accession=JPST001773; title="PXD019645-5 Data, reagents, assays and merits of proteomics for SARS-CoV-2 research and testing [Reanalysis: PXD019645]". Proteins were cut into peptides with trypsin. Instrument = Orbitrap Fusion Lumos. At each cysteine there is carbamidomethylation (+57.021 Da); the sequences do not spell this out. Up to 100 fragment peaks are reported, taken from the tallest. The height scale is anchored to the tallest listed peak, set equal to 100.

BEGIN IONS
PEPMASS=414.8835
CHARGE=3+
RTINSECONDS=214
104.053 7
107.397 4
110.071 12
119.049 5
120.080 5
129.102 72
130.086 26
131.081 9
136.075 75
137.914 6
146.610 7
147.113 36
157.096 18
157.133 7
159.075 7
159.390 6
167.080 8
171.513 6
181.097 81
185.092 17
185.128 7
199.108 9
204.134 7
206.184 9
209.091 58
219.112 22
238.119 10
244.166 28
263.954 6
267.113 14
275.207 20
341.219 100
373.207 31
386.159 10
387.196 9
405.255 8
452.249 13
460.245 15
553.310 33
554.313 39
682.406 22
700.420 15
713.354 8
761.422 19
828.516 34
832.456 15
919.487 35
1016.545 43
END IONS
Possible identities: {"EPPSAYKEPPK": "confident"}
Modified residues: none; Molecular formula: C57H87N13O18; Monoisotopic mass: 1241.6292 Da; Explained intensity: 58%; Bonds covered: 8 of 10; Residues whose order the peaks leave open: E1-P2, Y6-K7
Matched peaks: 341.219 = y(3), 136.075 = immonium Y, 129.102 = y(1)-H2O, 209.091 = b(2)-H2O, 1016.545 = y(9), 147.113 = y(1), 919.487 = y(8), 244.166 = y(2), 130.086 = y(1)-NH3, 761.422 = y(6), 157.096 = internal PS-CO, 185.092 = internal PS, 832.456 = y(7), 460.245 = y(8)^2+, 452.249 = y(4)-H2O, 199.108 = a(2), 387.196 = b(7)^2+, 131.081 = internal SA-CO, 167.080 = internal PS-H2O, 159.075 = internal SA